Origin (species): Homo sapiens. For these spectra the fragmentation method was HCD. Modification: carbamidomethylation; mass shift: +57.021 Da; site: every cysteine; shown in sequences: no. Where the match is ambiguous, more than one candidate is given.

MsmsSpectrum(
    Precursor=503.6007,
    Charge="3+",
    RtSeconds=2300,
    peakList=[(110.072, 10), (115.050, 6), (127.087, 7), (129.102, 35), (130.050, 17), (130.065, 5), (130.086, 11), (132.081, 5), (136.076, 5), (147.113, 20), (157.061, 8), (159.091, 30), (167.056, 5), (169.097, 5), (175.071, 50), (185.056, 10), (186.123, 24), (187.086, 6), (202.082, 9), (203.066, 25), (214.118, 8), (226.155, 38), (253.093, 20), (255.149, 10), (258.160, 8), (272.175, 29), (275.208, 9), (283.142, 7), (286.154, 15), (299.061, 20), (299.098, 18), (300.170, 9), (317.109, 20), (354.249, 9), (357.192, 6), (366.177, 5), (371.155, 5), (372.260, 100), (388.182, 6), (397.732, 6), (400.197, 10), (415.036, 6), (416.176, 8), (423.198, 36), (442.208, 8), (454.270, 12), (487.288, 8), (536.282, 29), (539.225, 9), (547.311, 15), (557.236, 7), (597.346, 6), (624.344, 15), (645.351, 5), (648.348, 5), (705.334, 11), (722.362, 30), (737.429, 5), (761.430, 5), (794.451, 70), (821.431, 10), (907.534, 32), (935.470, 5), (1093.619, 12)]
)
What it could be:
1) DSNVWIGLHDPKK	confident
Modifications: none | Calculated monoisotopic mass: 1507.7783 Da | Mass error: +1.3 ppm | Bond coverage: 11 of 12 | Protein's organism: Homo sapiens
Fragment annotation: 110.072 Imm-H, 129.102 y1-H2O, 130.086 y1-NH3, 147.113 y1, 159.091 Imm-W, 175.071 a2, 185.056 b2-H2O, 186.123 internal NV-CO, 202.082 internal SN, 203.066 b2, 214.118 internal NV, 226.155 internal PK, 253.093 internal HD, 258.160 internal VW-CO, 272.175 internal WI-CO, 275.208 y2, 286.154 internal VW, 299.098 b3-H2O, 300.170 internal WI, 317.109 b3, 354.249 y3-H2O, 357.192 internal WIG, 366.177 internal LHD, 372.260 y3, 388.182 a4, 397.732 y7^2, 400.197 internal NVW, 416.176 b4, 423.198 internal GLHD, 454.270 y8^2, 487.288 y4, 547.311 y9^2, 624.344 y5, 645.351 y11-NH3^2, 737.429 y6, 794.451 y7, 907.534 y8, 1093.619 y9